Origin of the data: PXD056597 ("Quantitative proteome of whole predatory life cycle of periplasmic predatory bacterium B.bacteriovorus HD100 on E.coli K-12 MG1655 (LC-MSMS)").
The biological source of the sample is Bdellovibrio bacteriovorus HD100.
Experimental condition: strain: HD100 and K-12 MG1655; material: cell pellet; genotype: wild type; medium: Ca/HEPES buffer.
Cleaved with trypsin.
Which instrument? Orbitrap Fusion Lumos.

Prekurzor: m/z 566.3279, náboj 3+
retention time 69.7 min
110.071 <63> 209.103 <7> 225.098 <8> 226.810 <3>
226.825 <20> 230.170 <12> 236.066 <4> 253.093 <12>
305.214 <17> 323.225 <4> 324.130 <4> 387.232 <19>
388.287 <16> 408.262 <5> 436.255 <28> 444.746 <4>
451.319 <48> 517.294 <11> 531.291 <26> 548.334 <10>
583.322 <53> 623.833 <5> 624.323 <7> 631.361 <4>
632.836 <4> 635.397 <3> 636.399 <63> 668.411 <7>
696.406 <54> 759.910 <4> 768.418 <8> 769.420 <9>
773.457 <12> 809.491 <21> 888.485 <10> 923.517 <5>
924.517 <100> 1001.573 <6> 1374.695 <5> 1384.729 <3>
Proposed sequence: (+304.21)-MFLLDHANK(+304.21) (confidence 99%)
Mods: a TMTpro tag on the N-terminus and a TMTpro tag on K9
Elemental formula: C65[13C]14H127N15[15N]4O19S
Monoisotopic mass: 1695.9627 Da
Error: -0.5 ppm
Precursor neutral mass: 1695.962 Da
Annotated peaks: imm(H) = 110.071 | int HA = 209.103 | int DH-CO = 225.098 | int DH = 253.093 | whole tag = 305.214 | int DHA = 324.130 | y4++ = 387.232 | a1+ = 408.262 | b1+ = 436.255 | y5++ = 444.746 | y1+ = 451.319 | b6++ = 531.291 | y2-NH3+ = 548.334 | b2+ = 583.322 | b8++ = 623.833 | y8++ = 631.361 | y3+ = 636.399 | a3+ = 668.411 | b3+ = 696.406 | y4+ = 773.457 | b4+ = 809.491 | y5+ = 888.485 | b5+ = 924.517 | y6+ = 1001.573